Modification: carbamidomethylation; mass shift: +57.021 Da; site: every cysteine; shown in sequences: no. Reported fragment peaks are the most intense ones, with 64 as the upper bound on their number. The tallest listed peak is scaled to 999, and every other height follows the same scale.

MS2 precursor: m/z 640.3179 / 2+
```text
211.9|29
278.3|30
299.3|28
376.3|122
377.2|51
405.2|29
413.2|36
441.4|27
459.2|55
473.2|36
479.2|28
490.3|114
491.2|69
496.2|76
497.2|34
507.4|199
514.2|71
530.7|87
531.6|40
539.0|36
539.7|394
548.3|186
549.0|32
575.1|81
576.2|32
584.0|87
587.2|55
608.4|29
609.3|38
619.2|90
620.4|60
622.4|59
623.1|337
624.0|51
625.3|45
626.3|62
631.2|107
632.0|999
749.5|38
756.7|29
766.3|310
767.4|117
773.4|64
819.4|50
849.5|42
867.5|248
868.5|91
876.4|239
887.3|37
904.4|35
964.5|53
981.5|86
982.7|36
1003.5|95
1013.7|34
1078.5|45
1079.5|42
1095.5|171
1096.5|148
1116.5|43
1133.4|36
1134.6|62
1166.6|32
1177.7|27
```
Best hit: IANNTEFNTQK
How sure: very high
Alternatives: nothing close
Modifications: none; Formula: C54H86N16O20; Mass error: +0.6 ppm; Share of listed intensity explained: 47%; Backbone bonds with an ion: 8 of 10; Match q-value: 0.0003
Peak identities: b3 (299.3); y3 (376.3); b4 (413.2); y4-NH3 (473.2); y4 (490.3); b5-H2O (496.2); b5 (514.2); y9^2 (548.3); y10^2 (584.0); y5-H2O (619.2); b6-H2O (625.3); b6-NH3 (626.3); precursor-H2O^2 (631.2); y6 (766.3); y6 iso1 (767.4); b7-NH3 (773.4); y7-H2O (849.5); y7 (867.5); y7 iso1 (868.5); a8 (876.4); b8-NH3 (887.3); b8 (904.4); y8-NH3 (964.5); y8 (981.5); y8 iso1 (982.7); y9-NH3 (1078.5); y9 (1095.5); y9 iso1 (1096.5); b10-NH3 (1116.5); b10 (1133.4); y10 (1166.6)

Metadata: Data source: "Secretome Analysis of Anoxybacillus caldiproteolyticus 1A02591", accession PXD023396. The sample derives from Thermaerobacillus caldiproteolyticus. Conditions of this sample: strain: 1A02591; material: culture supernatant (secretome); medium: casein medium (0.3% casein, 0.2% yeast extract, artificial seawater, pH 7.5); time: 12 h growth at 55°C; extract: TCA/acetone precipitated proteins, trypsin digest; genome: JAEILW000000000. The enzyme used for digestion was trypsin. Instrument and fragmentation method: LTQ Orbitrap Elite, CID. Fragment m/z values are accurate only to about 0.5.